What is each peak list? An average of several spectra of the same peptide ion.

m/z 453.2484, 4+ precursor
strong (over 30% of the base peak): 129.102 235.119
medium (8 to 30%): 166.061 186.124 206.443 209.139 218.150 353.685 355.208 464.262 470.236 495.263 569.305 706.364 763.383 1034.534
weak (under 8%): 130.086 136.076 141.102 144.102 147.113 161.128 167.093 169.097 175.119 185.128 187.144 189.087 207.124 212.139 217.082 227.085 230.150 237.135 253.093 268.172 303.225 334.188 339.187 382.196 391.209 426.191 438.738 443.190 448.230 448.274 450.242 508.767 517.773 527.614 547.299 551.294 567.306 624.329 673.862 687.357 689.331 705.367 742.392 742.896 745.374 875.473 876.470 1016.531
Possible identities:
#1 TKPHVNVGTIGHVDHGK[Methyl]: 95%
#2 TKPHVNVGTIGHVD[Methyl]HGK: 5%
The peaks do not settle the modification site.
Modifications: methylation on K17
Calculated mass: 1808.9646 Da
Matched intensity: 60%
Backbone bonds with an ion: 14 of 16
Fragment annotation (best match): 144.102 = y1-NH3; 161.128 = y1; 207.124 = internal PH-CO; 209.139 = internal HV-CO; 212.139 = b2-H2O; 218.150 = y2; 230.150 = b2; 235.119 = internal PH; 237.135 = internal HV; 253.093 = internal DH; 334.188 = internal PHV; 339.187 = b6(2+); 353.685 = y6(2+); 355.208 = y3; 382.196 = y7(2+); 438.738 = y8(2+); 448.230 = internal PHVN; 450.242 = internal HVNV; 464.262 = b4; 470.236 = y4; 495.263 = y14(3+); 508.767 = y10-H2O(2+); 517.773 = y10(2+); 527.614 = y15(3+); 547.299 = internal PHVNV; 551.294 = y5-H2O; 567.306 = y11(2+); 569.305 = y5; 624.329 = y12(2+); 673.862 = y13(2+); 689.331 = y6-NH3; 706.364 = y6; 742.392 = y14(2+); 742.896 = y14(2+) 13C; 745.374 = y7-H2O; 763.383 = y7; 876.470 = y8; 1016.531 = y10-H2O; 1034.534 = y10

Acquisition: Source organism: Escherichia coli. Spectra were acquired by HCD fragmentation.